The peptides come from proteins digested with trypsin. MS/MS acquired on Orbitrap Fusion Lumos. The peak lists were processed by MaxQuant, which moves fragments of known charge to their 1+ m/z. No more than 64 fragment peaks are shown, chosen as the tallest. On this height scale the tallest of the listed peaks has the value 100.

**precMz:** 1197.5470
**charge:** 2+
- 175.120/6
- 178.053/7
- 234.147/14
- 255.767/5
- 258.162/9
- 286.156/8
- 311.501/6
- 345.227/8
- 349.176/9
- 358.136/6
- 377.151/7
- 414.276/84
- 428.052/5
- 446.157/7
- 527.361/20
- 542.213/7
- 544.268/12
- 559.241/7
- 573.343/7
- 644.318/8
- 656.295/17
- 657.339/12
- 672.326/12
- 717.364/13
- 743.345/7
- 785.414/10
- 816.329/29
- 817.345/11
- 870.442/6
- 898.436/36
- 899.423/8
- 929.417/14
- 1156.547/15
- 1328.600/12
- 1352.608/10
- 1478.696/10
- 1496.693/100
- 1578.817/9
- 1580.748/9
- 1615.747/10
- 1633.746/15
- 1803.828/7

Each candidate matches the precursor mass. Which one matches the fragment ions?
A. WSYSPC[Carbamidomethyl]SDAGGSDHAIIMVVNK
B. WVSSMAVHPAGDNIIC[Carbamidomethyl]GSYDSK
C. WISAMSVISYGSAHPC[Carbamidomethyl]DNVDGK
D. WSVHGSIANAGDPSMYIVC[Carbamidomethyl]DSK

Answer: B
The number of matched b and y ions is 0 for A, 13 for B, 0 for C and 2 for D.

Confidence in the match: secure, 99%
Annotation: [(234.147, "y2"), (258.162, "a2"), (286.156, "b2"), (349.176, "y3"), (377.151, "internal SSMA"), (656.295, "y6"), (816.329, "y7"), (870.442, "a8"), (898.436, "b8"), (929.417, "y8"), (1156.547, "y10"), (1328.600, "y12"), (1352.608, "b13"), (1478.696, "y14-H2O"), (1496.693, "y14"), (1578.817, "b15"), (1615.747, "y15-H2O"), (1633.746, "y15"), (1803.828, "y17")]